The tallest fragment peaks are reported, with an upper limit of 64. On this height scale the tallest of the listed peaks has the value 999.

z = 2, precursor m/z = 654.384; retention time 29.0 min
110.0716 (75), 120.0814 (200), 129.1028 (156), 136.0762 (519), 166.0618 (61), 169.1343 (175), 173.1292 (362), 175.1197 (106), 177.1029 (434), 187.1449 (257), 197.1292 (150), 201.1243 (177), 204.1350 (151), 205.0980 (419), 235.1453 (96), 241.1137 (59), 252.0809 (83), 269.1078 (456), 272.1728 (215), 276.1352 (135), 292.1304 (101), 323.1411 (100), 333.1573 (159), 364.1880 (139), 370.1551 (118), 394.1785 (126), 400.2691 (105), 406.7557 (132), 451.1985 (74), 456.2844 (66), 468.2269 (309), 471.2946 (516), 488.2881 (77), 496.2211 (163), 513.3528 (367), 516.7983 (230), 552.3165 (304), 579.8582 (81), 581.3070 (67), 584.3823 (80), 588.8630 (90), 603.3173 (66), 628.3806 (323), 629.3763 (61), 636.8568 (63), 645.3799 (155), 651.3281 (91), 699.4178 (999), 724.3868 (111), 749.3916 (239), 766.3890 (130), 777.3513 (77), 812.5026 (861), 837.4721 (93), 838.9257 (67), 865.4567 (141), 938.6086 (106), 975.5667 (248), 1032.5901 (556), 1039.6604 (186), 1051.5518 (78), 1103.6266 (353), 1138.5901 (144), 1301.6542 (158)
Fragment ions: 471.2946 = y5; 269.1078 = b2; 1039.6604 = y10; 129.1028 = y1-H2O; 645.3799 = precursor-H2O 2+; 204.1350 = y2; 370.1551 = b3; 724.3868 = b6; 938.6086 = y9; 837.4721 = b7; 588.8630 = y11 2+; 579.8582 = y11-H2O 2+; 584.3823 = y6; 110.0716 = imm H; 241.1137 = a2
Best hit: MHTLQLLPGIGK
Posterior probability: 99%
Alternative assignments: none found
PTMs: none
Formula: C59H102N16O15S
Calculated monoisotopic mass: 1306.7431 Da
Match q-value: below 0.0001
Species: Methanococcus maripaludis
Neutral mass: 1306.753 Da
Order taken from the database: L4-L6, P8-I10, G11-K12
Probably co-isolated: GFAGYIADLKPR/2 at m/z 654.36, with 175.1197 = y1; 205.0980 = b2; 272.1728 = y2; 276.1352 = b3; 333.1573 = b4; 400.2691 = y3; 496.2211 = b5; 513.3528 = y4; 628.3806 = y5; 699.4178 = y6; 812.5026 = y7; 975.5667 = y8; 1032.5901 = y9; 1103.6266 = y10

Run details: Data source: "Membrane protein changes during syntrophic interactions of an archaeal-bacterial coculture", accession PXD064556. Organisms in this study: Nitratidesulfovibrio vulgaris str. Hildenborough and Methanococcus maripaludis S2. The sample: material: whole cells; medium: CCMA medium, anaerobic, 37 °C; time: stationary phase. Peptides were produced with trypsin as the protease. Recorded with HCD fragmentation (instrument: Orbitrap Exploris 480).